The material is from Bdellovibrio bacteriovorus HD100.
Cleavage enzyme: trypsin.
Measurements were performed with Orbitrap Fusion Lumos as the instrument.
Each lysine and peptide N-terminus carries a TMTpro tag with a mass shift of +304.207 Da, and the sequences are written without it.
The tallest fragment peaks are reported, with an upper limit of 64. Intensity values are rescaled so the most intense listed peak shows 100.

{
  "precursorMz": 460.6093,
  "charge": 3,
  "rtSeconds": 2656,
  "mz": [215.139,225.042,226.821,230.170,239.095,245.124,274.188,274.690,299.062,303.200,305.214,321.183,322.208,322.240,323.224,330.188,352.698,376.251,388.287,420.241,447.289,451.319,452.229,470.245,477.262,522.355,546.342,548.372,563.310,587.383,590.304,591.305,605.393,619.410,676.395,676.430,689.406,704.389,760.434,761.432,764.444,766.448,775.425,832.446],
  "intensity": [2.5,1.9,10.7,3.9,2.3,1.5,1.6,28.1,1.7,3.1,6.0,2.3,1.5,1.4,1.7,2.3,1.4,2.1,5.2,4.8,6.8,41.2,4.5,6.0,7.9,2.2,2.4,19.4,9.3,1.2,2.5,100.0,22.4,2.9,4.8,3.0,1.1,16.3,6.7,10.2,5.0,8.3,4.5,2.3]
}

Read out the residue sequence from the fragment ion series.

Precursor record: m/z 460.6093 | charge 3+ | neutral mass 1378.806 Da.

y ladder as read from the C-terminus, with water plus a proton (19.018) as the base:
y1 451.319: +432.301 = K(+304.21)
y2 548.372: +97.053 = P
y3 605.393: +57.021 = G
y4 676.430: +71.037 = A
Final y -> MH+: 703.38 = a gap of unknown composition

With a proton (1.007) as the starting point, the b ladder from the N-terminus reads:
b1 420.241: +419.234 = D with the terminal +304.21
b2 477.262: +57.021 = G
b3 591.305: +114.043 = N
b4 704.389: +113.084 = L/I
b5 775.425: +71.036 = A
b6 832.446: +57.021 = G
Spacing between the final b ion and MH+ minus water: 529.36 = a gap, perhaps K(+304.21) + P

The sequence assigned to this spectrum is DGNIAGPK, and its computed mass is 1378.807 Da. The mass differences alone cannot distinguish L from I.

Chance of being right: 0.99
Annotated peaks: 274.690: y2^2, 303.200: y3^2, 305.214: cleaved tag, 420.241: b1, 451.319: y1, 477.262: b2, 548.372: y2, 563.310: a3, 587.383: y3-H2O, 591.305: b3, 605.393: y3, 676.395: a4, 676.430: y4, 704.389: b4, 775.425: b5, 832.446: b6